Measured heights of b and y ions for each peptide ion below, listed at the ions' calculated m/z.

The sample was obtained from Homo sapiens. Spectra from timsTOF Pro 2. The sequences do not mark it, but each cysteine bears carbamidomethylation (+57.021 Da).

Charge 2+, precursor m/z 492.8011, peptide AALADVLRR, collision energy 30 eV
* 256.1656(411) [b3]
* 327.2027(300) [b4]
* 331.2201(610) [y2]
* 442.2296(469) [b5]
* 444.3041(460) [y3]
* 543.3726(999) [y4]
* 658.3995(504) [y5]
* 729.4366(314) [y6]
* 810.4832(221) [b8]
* 842.5207(256) [y7]

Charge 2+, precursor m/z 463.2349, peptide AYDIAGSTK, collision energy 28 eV
* 248.1605(186) [y2]
* 335.1925(230) [y3]
* 392.2140(193) [y4]
* 463.2187(282) [b4]
* 463.2511(177) [y5]
* 576.3351(285) [y6]
* 691.3621(999) [y7]
* 854.4254(292) [y8]

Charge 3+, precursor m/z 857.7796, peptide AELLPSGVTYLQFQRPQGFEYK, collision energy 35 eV
* 201.0870(184) [b2]
* 314.1711(539) [b3]
* 427.2551(242) [b4]
* 611.3399(159) [b6]
* 767.4298(141) [b8]
* 770.8990(265) [y12^2]
* 771.3672(265) [y6]
* 852.4594(281) [b15^2]
* 902.9545(319) [y14^2]
* 952.4887(146) [y15^2]
* 980.9995(384) [y16^2]
* 1073.0419(999) [y18^2]
* 1129.5839(204) [y19^2]
* 1131.5813(207) [b20^2]
* 1186.1259(251) [y20^2]

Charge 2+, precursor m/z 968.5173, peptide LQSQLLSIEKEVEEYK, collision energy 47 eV
* 242.1499(656) [b2]
* 310.1761(455) [y2]
* 329.1819(685) [b3]
* 457.2405(999) [b4]
* 683.4086(382) [b6]
* 883.5247(598) [b8]
* 924.4673(441) [y7]
* 1166.5940(318) [y9]
* 1253.6260(421) [y10]
* 1366.7101(485) [y11]
* 1607.8527(186) [y13]

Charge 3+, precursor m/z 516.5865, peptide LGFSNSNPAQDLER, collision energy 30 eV
* 417.2456(532) [y3]
* 471.7356(999) [y8^2]
* 515.2516(682) [y9^2]
* 532.2725(357) [y4]
* 606.2882(418) [b6]
* 689.3233(540) [y12^2]
* 717.8340(292) [y13^2]
* 942.4639(370) [y8]
* 1016.4796(183) [b10]